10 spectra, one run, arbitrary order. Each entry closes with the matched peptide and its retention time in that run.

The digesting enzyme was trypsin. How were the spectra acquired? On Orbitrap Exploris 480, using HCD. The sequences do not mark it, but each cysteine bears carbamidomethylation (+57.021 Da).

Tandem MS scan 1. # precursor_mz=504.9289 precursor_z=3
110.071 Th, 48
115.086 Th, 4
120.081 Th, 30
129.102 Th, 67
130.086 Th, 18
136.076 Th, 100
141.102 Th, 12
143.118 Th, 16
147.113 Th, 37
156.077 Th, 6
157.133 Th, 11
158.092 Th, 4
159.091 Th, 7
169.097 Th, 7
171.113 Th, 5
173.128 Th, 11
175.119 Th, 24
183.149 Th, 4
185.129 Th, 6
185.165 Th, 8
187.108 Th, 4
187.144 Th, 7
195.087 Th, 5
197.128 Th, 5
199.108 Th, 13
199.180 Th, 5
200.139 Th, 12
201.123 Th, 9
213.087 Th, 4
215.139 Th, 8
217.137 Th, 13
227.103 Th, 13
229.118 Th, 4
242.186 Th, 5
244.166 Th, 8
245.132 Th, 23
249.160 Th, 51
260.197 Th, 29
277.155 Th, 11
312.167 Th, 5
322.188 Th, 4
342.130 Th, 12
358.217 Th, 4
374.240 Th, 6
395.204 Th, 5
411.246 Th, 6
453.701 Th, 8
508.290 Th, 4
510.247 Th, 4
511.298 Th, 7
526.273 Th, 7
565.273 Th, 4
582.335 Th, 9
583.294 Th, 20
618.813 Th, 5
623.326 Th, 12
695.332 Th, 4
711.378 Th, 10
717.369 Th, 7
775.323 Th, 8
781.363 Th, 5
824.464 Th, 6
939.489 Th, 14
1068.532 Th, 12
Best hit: YIAPEDLEAHNIK
P(correct): 99%
Interpreted peaks: 136.076 [Y immonium]; 129.102 [y1-H2O]; 249.160 [a2]; 110.071 [H immonium]; 147.113 [y1]; 260.197 [y2]; 583.294 [y10^2+]; 130.086 [y1-NH3]; 939.489 [y8]; 199.108 [internal PE-CO]; 227.103 [internal PE]; 141.102 [internal AP-CO]; 1068.532 [y9]; 342.130 [internal PED]; 157.133 [internal IA-CO]; 277.155 [b2]; 711.378 [y6]; 201.123 [internal DL-CO]; 582.335 [y5]; 169.097 [internal AP]; 511.298 [y4]; 824.464 [y7]; 185.129 [internal IA]; 374.240 [y3]; 242.186 [y2-H2O]; 618.813 [y11^2+]; 229.118 [internal DL]
tR = 51.6 min

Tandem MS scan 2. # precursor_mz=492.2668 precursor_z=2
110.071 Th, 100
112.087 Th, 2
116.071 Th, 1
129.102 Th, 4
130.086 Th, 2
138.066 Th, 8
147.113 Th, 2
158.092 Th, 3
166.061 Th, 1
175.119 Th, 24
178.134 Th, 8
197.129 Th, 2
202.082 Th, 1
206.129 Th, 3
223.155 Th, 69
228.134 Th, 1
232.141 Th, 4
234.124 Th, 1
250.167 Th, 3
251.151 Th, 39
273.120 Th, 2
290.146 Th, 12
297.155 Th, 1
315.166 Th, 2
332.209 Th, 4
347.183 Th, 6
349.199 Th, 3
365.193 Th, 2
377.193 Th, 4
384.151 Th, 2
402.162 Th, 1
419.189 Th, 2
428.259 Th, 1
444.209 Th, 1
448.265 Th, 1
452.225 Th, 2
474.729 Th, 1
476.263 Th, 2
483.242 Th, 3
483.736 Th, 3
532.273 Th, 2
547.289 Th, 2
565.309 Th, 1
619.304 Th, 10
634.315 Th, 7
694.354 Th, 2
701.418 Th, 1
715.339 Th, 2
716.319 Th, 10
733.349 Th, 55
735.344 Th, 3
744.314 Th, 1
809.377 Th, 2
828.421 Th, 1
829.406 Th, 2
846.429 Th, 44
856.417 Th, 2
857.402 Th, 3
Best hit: HIVSSVEGR
P(correct): 98%
Interpreted peaks: 110.071 [H immonium]; 223.155 [a2]; 251.151 [b2]; 175.119 [y1]; 634.315 [y6]; 332.209 [b3-H2O]; 232.141 [y2]; 158.092 [y1-NH3]; 547.289 [y5]; 112.087 [R-NH3 immonium]
tR = 34.6 min

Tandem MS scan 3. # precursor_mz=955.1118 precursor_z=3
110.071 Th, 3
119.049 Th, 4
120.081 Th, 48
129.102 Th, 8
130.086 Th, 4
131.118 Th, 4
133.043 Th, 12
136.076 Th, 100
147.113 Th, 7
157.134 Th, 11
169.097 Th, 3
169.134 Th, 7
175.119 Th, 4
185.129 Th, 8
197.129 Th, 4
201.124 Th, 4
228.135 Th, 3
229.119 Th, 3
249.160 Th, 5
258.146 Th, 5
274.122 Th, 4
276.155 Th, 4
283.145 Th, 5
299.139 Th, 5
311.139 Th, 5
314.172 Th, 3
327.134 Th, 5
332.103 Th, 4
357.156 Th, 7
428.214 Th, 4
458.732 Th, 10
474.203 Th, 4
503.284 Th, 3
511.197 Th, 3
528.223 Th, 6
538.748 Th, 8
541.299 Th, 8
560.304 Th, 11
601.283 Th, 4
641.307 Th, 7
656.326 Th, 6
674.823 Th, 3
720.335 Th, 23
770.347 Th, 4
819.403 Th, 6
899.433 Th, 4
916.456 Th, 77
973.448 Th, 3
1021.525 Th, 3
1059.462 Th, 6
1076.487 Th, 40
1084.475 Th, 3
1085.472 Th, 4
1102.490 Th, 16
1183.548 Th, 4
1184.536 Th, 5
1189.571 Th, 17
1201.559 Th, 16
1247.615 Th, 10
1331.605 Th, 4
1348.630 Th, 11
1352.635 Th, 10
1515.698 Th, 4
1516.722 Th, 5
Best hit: ALENLDSTEEVFYYLCPVCGNIEK
P(correct): 99%
Interpreted peaks: 136.076 [Y immonium]; 916.456 [y8]; 120.081 [F immonium]; 1076.487 [y9]; 720.335 [y6]; 1189.571 [y10]; 1201.559 [b11]; 1102.490 [b10]; 133.043 [C(cam) immonium]; 560.304 [y5]; 157.134 [a2]; 1348.630 [b12]; 1352.635 [y11]; 458.732 [y8^2+]; 538.748 [y9^2+]; 185.129 [b2]; 541.299 [b5]; 129.102 [y1-H2O]; 641.307 [internal PVCGNI]; 147.113 [y1]; 357.156 [internal CPV]; 169.134 [internal PV-CO]; 819.403 [y7]; 1059.462 [y9-NH3]; 656.326 [b6]; 528.223 [internal PVCGN]; 299.139 [internal YY-CO]; 283.145 [internal FY-CO]; 327.134 [internal YY]; 1184.536 [b11-NH3]; 258.146 [y2-H2O]; 311.139 [internal FY]; 201.124 [internal LD-CO]; 130.086 [y1-NH3]; 276.155 [y2]; 899.433 [y8-NH3]; 1085.472 [b10-NH3]; 274.122 [internal LC]; 1515.698 [y12]; 1183.548 [b11-H2O]; 332.103 [internal CGN]; 428.214 [b4]; 1331.605 [b12-NH3]; 197.129 [internal PV]; 474.203 [internal FYY]; 228.135 [internal NL]; 973.448 [b9]; 229.119 [internal LD]; 314.172 [b3]; 503.284 [y4]; 1084.475 [b10-H2O]
tR = 73.5 min

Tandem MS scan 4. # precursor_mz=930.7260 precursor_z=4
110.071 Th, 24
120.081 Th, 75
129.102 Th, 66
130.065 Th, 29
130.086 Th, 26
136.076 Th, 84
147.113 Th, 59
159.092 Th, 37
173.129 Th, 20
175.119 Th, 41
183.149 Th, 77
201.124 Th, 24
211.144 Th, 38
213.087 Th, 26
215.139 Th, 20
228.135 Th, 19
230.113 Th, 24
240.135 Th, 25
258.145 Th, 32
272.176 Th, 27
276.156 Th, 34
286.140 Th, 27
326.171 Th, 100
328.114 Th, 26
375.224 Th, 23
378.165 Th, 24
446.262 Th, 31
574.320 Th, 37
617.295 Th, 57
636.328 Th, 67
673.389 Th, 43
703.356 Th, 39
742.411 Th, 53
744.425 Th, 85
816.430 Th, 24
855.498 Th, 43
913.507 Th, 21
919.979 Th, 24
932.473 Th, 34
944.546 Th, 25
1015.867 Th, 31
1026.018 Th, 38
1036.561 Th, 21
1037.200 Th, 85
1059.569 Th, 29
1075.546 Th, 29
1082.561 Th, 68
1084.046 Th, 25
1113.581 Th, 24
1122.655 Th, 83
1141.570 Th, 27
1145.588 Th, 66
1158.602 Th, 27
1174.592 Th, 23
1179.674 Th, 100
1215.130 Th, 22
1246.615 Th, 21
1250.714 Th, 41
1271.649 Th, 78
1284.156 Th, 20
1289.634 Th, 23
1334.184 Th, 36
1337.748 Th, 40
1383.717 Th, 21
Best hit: GDIPLDPM[Oxidation]VVTHDLEGRPLYTLPDDSLAVQAVEK
P(correct): 98%
Interpreted peaks: 326.171 [internal DIP]; 1037.200 [y28^3+]; 744.425 [y7]; 136.076 [Y immonium]; 1271.649 [y12]; 636.328 [y12^2+]; 1145.588 [y31^3+]; 129.102 [y1-H2O]; 147.113 [y1]; 673.389 [y6]; 574.320 [y5]; 1334.184 [y24^2+]; 276.156 [y2]; 258.145 [a3]; 446.262 [y4]; 1075.546 [y29^3+]; 1059.569 [y10]; 286.140 [b3]; 130.086 [y1-NH3]; 328.114 [internal PDD]; 944.546 [y9]; 110.071 [H immonium]; 1174.592 [y11]; 375.224 [y3]; 1215.130 [y22^2+]; 1383.717 [y25^2+]; 1036.561 [y19^2+]
tR = 71.0 min

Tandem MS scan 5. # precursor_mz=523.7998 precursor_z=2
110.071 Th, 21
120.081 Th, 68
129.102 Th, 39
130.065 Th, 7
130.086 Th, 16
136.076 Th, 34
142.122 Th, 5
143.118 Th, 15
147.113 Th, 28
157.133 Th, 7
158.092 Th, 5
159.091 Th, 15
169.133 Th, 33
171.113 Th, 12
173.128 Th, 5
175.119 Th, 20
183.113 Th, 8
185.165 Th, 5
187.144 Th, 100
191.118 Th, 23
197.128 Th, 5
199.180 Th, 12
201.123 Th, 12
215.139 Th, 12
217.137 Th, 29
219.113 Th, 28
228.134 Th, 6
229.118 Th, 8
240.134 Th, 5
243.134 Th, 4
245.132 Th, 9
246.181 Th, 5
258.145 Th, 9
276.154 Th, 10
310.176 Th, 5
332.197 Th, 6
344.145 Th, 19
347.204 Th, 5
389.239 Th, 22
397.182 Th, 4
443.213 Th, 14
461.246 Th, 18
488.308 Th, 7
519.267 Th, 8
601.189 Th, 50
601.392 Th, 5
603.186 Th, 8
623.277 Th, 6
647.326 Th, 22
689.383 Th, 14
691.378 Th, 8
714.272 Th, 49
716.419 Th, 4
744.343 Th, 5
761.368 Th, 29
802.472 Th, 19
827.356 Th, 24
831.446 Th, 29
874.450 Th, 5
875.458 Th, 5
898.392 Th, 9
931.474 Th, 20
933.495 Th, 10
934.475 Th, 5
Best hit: LMINSVIEK
P(correct): 99%
Interpreted peaks: 129.102 [y1-H2O]; 217.137 [a2]; 147.113 [y1]; 389.239 [y3]; 802.472 [y7]; 130.086 [y1-NH3]; 689.383 [y6]; 276.154 [y2]; 245.132 [b2]; 258.145 [y2-H2O]; 488.308 [y4]
tR = 56.8 min

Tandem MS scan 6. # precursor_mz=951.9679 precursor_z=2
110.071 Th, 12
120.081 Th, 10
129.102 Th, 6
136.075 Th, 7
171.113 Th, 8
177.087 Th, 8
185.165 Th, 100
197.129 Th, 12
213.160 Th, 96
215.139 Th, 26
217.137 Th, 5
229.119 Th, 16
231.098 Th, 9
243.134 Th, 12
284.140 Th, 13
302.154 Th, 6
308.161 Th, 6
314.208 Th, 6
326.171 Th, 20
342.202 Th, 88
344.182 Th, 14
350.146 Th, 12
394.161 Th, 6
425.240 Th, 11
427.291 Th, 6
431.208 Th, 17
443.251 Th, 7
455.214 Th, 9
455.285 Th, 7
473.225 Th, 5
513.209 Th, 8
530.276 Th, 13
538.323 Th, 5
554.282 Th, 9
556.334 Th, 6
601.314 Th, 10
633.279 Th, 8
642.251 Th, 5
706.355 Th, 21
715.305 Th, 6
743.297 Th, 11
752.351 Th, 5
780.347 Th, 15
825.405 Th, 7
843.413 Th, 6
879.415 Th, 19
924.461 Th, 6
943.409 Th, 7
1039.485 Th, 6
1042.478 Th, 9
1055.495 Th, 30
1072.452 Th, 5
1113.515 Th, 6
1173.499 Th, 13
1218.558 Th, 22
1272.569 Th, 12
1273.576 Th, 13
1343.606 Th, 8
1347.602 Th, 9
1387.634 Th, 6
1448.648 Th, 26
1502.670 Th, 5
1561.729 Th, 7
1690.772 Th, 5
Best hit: LVEITEYPDHPWFVAS
P(correct): 99%
Interpreted peaks: 185.165 [a2]; 213.160 [b2]; 342.202 [b3]; 1055.495 [y9]; 1448.648 [y12]; 215.139 [internal IT]; 1218.558 [y10]; 706.355 [y6]; 326.171 [internal EIT-H2O]; 431.208 [internal PWF]; 229.119 [internal VE]; 780.347 [internal PDHPWF]; 344.182 [internal EIT]; 530.276 [internal PWFV]; 284.140 [internal PW]; 197.129 [internal IT-H2O]; 350.146 [internal PDH]; 110.071 [H immonium]; 243.134 [internal EI]; 601.314 [internal PWFVA]; 120.081 [F immonium]; 231.098 [internal TE]; 1347.602 [y11]; 171.113 [internal VA]; 513.209 [internal YPDH]; 177.087 [y2]; 633.279 [internal PDHPW]; 136.075 [Y immonium]; 1561.729 [y13]; 443.251 [internal VEIT]; 825.405 [y7-H2O]; 455.285 [b4]; 427.291 [a4]; 556.334 [b5]; 843.413 [y7]; 394.161 [internal TEY]; 314.208 [a3]; 1690.772 [y14]; 473.225 [internal EITE]; 538.323 [b5-H2O]
tR = 70.7 min

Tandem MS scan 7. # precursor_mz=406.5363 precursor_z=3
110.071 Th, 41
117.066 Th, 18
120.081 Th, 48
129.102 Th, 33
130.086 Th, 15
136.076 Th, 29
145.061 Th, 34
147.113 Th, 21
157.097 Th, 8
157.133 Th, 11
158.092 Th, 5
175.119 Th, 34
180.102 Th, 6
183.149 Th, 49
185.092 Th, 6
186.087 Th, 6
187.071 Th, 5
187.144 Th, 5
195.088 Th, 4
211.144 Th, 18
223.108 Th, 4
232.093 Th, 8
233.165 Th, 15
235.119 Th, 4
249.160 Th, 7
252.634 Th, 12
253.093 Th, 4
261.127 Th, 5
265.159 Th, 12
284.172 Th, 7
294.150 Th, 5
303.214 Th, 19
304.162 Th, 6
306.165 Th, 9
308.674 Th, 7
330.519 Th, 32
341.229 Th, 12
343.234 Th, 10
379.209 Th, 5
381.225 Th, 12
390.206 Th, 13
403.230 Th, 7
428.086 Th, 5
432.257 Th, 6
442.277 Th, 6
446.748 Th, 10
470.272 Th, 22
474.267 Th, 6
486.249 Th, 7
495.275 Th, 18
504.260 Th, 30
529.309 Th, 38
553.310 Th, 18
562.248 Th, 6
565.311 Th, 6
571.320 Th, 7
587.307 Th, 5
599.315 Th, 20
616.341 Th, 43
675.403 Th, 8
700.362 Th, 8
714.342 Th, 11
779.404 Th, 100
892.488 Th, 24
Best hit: RLAEEDPTMR
P(correct): 99%
Interpreted peaks: 175.119 [y1]; 504.260 [y4]; 470.272 [b4]; 599.315 [b5]; 252.634 [y4^2+]; 341.229 [b3]; 714.342 [b6]; 571.320 [a5]; 486.249 [y4-H2O]; 442.277 [a4]; 158.092 [y1-NH3]
tR = 38.9 min

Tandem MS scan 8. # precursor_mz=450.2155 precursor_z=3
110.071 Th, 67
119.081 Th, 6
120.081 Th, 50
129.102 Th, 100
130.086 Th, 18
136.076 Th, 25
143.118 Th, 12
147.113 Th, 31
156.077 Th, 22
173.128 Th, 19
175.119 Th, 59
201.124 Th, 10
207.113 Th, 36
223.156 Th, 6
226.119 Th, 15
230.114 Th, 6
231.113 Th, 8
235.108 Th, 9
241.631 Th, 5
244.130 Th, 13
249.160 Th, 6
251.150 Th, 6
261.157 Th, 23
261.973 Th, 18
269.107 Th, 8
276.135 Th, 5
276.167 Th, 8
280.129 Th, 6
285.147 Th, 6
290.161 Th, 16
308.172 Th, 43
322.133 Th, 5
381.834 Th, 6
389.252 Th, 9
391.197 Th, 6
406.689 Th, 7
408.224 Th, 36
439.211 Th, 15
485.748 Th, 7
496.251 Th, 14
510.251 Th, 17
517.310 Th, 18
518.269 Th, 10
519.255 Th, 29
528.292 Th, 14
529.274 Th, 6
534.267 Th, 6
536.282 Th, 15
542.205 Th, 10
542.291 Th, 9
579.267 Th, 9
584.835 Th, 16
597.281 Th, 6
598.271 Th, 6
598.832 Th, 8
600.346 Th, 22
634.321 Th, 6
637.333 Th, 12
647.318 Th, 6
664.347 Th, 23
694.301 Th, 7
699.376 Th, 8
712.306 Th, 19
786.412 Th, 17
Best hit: GLHMASDTQFNK
P(correct): 99%
Interpreted peaks: 129.102 [y1-H2O]; 110.071 [H immonium]; 120.081 [F immonium]; 308.172 [b3]; 408.224 [y3]; 147.113 [y1]; 519.255 [y4-NH3]; 261.157 [y2]; 712.306 [b7]; 130.086 [y1-NH3]; 510.251 [b5]; 290.161 [b3-H2O]; 439.211 [b4]; 536.282 [y4]; 244.130 [y2-NH3]; 143.118 [a2]; 637.333 [y5]; 518.269 [y4-H2O]; 579.267 [b6-H2O]; 269.107 [internal HM]; 694.301 [b7-H2O]; 230.114 [internal TQ]; 391.197 [y3-NH3]; 251.150 [internal LH]; 597.281 [b6]; 223.156 [internal LH-CO]; 276.135 [internal QF]
tR = 44.3 min

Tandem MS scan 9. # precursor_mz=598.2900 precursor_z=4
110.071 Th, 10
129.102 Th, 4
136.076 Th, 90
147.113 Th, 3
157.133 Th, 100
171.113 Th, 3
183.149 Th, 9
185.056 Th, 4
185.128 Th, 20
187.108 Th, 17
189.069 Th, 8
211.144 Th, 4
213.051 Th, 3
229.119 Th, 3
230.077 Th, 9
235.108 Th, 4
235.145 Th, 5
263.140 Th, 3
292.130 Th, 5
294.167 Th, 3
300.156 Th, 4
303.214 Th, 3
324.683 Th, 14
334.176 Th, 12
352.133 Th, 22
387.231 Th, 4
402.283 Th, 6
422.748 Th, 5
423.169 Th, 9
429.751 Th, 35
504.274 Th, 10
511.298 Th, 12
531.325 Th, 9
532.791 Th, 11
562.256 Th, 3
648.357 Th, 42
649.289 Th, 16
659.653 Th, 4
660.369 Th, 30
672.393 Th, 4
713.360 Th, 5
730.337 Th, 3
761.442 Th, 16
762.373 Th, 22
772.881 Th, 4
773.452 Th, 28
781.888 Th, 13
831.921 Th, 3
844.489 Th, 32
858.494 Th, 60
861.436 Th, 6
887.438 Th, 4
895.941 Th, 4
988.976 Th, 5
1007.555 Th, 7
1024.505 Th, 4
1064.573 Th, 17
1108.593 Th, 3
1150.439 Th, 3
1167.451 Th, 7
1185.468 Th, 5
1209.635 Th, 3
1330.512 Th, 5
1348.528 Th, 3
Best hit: AIDNGEEVHTDTSYPIHRPAPA
P(correct): 99%
Interpreted peaks: 157.133 [a2]; 136.076 [Y immonium]; 858.494 [y8]; 648.357 [y6]; 429.751 [y8^2+]; 185.128 [b2]; 187.108 [y2]; 761.442 [y7]; 324.683 [y6^2+]; 781.888 [y14^2+]; 511.298 [y5]; 110.071 [H immonium]; 183.149 [internal PI-CO]; 230.077 [internal DN]; 988.976 [y18^2+]; 713.360 [y13^2+]; 300.156 [b3]; 659.653 [y18^3+]; 895.941 [y16^2+]; 211.144 [internal PI]; 772.881 [y14-H2O^2+]; 672.393 [internal PIHRPA]; 887.438 [y16-NH3^2+]; 294.167 [internal HR]; 1108.593 [y10]; 1209.635 [y11]; 229.119 [internal ID]
tR = 47.2 min

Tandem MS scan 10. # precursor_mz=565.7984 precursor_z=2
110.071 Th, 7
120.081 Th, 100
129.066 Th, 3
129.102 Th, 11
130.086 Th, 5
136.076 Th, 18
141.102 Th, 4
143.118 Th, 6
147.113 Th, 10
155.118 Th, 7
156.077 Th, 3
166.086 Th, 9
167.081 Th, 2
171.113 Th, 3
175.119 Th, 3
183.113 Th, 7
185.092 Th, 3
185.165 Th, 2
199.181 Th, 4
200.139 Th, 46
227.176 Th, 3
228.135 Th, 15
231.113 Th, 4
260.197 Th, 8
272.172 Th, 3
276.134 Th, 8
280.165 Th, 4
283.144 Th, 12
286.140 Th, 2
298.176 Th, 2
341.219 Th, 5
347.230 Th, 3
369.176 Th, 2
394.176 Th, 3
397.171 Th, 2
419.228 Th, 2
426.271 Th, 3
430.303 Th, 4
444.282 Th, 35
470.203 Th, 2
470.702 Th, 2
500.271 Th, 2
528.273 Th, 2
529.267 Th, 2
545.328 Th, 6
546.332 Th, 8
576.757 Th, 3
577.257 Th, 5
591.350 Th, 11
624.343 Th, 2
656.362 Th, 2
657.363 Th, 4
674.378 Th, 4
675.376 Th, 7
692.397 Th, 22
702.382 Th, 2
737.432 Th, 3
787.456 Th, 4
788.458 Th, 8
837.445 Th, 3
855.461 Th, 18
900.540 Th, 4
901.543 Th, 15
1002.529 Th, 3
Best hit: GAFYTFPSIK
P(correct): 99%
Interpreted peaks: 120.081 [F immonium]; 444.282 [y4]; 692.397 [y6]; 855.461 [y7]; 136.076 [Y immonium]; 129.102 [y1-H2O]; 591.350 [y5]; 147.113 [y1]; 276.134 [b3]; 260.197 [y2]; 675.376 [y6-NH3]; 130.086 [y1-NH3]; 280.165 [internal PSI-H2O]; 129.066 [b2]; 185.092 [internal PS]; 837.445 [y7-H2O]; 426.271 [y4-H2O]; 347.230 [y3]; 1002.529 [y8]; 298.176 [internal PSI]; 167.081 [internal PS-H2O]; 419.228 [y7-H2O^2+]
tR = 63.1 min